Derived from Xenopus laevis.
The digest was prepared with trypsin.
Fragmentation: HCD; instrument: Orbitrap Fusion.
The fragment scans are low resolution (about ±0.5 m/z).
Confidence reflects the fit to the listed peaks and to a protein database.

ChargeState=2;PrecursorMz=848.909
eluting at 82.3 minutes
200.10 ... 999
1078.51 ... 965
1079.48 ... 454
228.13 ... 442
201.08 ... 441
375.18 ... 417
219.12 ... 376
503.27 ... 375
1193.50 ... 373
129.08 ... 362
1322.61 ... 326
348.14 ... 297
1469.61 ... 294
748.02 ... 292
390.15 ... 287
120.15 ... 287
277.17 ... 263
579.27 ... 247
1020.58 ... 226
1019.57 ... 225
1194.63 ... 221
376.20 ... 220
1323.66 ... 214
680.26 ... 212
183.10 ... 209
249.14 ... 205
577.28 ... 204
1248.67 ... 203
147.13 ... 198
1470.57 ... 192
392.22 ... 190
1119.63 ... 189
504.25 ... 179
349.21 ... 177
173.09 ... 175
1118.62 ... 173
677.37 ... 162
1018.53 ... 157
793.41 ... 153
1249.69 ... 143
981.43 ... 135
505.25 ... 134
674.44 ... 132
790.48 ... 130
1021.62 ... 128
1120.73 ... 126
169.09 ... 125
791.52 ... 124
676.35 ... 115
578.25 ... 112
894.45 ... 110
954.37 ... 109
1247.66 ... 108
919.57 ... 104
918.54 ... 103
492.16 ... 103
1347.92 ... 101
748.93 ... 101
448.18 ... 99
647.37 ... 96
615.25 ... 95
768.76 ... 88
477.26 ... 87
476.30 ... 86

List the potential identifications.
NLFEDPSTLTSICEK
Posterior probability: 0.99

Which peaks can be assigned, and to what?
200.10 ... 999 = a2
1078.51 ... 965 = y10
1079.48 ... 454 = y10 13C
228.13 ... 442 = b2
201.08 ... 441 = unassigned
375.18 ... 417 = b3
219.12 ... 376 = unassigned
503.27 ... 375 = unassigned
1193.50 ... 373 = y11
129.08 ... 362 = y1-18
1322.61 ... 326 = y12
348.14 ... 297 = unassigned
1469.61 ... 294 = y13
748.02 ... 292 = unassigned
390.15 ... 287 = unassigned
120.15 ... 287 = imm(F)
277.17 ... 263 = unassigned
579.27 ... 247 = y5
1020.58 ... 226 = unassigned
1019.57 ... 225 = unassigned
1194.63 ... 221 = y11 13C
376.20 ... 220 = unassigned
1323.66 ... 214 = y12 13C
680.26 ... 212 = y6
183.10 ... 209 = unassigned
249.14 ... 205 = unassigned
577.28 ... 204 = unassigned
1248.67 ... 203 = unassigned
147.13 ... 198 = y1
1470.57 ... 192 = y13 13C
392.22 ... 190 = unassigned
1119.63 ... 189 = unassigned
504.25 ... 179 = b4
349.21 ... 177 = unassigned
173.09 ... 175 = unassigned
1118.62 ... 173 = b10
677.37 ... 162 = unassigned
1018.53 ... 157 = unassigned
793.41 ... 153 = y7
1249.69 ... 143 = unassigned
981.43 ... 135 = y9
505.25 ... 134 = unassigned
674.44 ... 132 = unassigned
790.48 ... 130 = unassigned
1021.62 ... 128 = unassigned
1120.73 ... 126 = unassigned
169.09 ... 125 = unassigned
791.52 ... 124 = unassigned
676.35 ... 115 = unassigned
578.25 ... 112 = unassigned
894.45 ... 110 = y8
954.37 ... 109 = unassigned
1247.66 ... 108 = unassigned
919.57 ... 104 = unassigned
918.54 ... 103 = unassigned
492.16 ... 103 = y4
1347.92 ... 101 = unassigned
748.93 ... 101 = unassigned
448.18 ... 99 = unassigned
647.37 ... 96 = unassigned
615.25 ... 95 = unassigned
768.76 ... 88 = unassigned
477.26 ... 87 = unassigned
476.30 ... 86 = a4

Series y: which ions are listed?
y1, y4, y5, y6, y7, y8, y9, y10, y11, y12 and y13.

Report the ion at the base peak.
You are looking at a2 at m/z 200.10, which corresponds to the first 2 residues (NL), charge 1+, minus CO.

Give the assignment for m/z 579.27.
mz=579.27; ion=y5; description=the last 5 residues (SICEK), charge 1+

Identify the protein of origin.
Exportin-2 (cse1l, Q6GMY9), residues 332 to 346; number of other genes with the same peptide: 2.